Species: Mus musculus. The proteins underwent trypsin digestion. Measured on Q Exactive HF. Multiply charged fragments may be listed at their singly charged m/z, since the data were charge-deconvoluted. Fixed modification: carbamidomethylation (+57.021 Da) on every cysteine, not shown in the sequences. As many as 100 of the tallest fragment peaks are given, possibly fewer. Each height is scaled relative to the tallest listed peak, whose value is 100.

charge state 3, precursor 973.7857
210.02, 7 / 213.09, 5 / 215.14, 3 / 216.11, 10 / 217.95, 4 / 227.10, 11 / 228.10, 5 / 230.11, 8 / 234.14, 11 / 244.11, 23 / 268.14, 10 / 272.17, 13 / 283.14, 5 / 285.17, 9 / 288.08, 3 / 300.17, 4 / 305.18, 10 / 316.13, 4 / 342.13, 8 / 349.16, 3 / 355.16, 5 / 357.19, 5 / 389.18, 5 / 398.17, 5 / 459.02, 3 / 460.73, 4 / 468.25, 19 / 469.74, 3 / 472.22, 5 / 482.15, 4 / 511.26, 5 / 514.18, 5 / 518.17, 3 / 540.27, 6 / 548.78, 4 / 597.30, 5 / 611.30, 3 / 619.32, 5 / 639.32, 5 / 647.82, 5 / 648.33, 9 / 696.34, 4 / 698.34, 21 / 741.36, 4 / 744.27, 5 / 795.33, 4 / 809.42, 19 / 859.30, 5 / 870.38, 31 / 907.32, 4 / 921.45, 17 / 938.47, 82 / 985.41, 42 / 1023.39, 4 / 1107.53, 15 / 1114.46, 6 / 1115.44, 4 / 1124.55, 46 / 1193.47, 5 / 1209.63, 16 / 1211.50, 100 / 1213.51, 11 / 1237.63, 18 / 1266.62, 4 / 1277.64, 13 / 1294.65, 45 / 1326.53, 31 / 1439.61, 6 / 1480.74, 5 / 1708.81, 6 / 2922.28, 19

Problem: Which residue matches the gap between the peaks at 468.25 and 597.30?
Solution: Delta = 129.05; match: glutamate (E) (residue mass 129.04).

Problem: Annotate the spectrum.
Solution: 213.09: internal-DP; 216.11: internal-GW-28; 227.10: internal-PE; 234.14: y2; 244.11: internal-GW; 268.14: b2-17; 272.17: internal-WI-28; 285.17: b2; 288.08: internal-N[+0.9840]GD; 300.17: internal-WI; 305.18: y3; 316.13: internal-EW; 342.13: internal-DPE; 355.16: internal-PEQ; 357.19: internal-WIG; 460.73: b8-18^2+; 468.25: y4; 469.74: b8^2+; 472.22: internal-GWID; 511.26: b4; 514.18: internal-PEN[+0.9840]GD; 597.30: y5; 619.32: b10^2+; 639.32: b5; 647.82: b11^2+; 696.34: b6; 698.34: y6; 809.42: b7; 870.38: y8; 921.45: b8-17; 938.47: b8; 985.41: y9; 1107.53: b9-17; 1114.46: y10; 1124.55: b9; 1209.63: a10; 1211.50: y11; 1237.63: b10; 1277.64: b11-17; 1294.65: b11; 1326.53: y12; 1439.61: y13; 1480.74: b12; 1708.81: b14

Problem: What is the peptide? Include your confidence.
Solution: {"QRPEQGLEWIGWIDPEN[+0.9840]GDTEYASK": "confident, 99%"}

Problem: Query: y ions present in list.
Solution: y2, y3, y4, y5, y6, y8, y9, y10, y11, y12 and y13.

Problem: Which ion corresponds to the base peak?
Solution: The peak at m/z 1211.50 comes from y11, that is, the last 11 residues (PENGDTEYASK), charge 1+.